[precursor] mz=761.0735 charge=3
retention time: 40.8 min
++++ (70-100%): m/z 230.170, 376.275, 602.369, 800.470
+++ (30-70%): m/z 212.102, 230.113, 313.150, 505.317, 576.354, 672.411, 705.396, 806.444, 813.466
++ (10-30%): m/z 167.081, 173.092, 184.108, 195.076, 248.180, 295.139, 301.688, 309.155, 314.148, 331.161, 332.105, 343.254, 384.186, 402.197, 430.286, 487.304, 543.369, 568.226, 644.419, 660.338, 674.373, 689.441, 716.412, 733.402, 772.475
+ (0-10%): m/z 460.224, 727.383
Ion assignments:
m/z 184.108: int(PN-CO)
m/z 212.102: int(PN)
m/z 230.170: tag ion
m/z 295.139: int(TPN-H2O)
m/z 301.688: y3^2
m/z 309.155: int(PPN)
m/z 313.150: int(TPN)
m/z 343.254: b1
m/z 376.275: y1
m/z 430.286: b2
m/z 487.304: y2-H2O
m/z 505.317: y2
m/z 543.369: b3
m/z 602.369: y3
m/z 644.419: a4
m/z 672.411: b4
m/z 716.412: y4
m/z 772.475: a5
m/z 800.470: b5
m/z 813.466: y5
Proposed peptide: [TMT6plex]-ISLEQPPNGSDTPNPEK[TMT6plex] - firm, 99%
Modified residues: a TMT 6/10/11-plex tag on the N-terminus and a TMT 6/10/11-plex tag on K17; Theoretical neutral mass: 2280.2003 Da; Matched intensity: 67%; Bond coverage: 10 of 16; Source protein: Probable ATP-dependent RNA helicase DDX20 (DDX20, Q9UHI6); Protein positions: 694-710

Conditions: This one is from Homo sapiens. Recorded for this sample: strain: SaOS-2; material: osteosarcoma cells; tmt mix: MST4 overexpression and empty vector control, three replicates each. The peptides result from digestion with trypsin. Fragmentation was carried out by HCD, with Orbitrap Fusion as the instrument.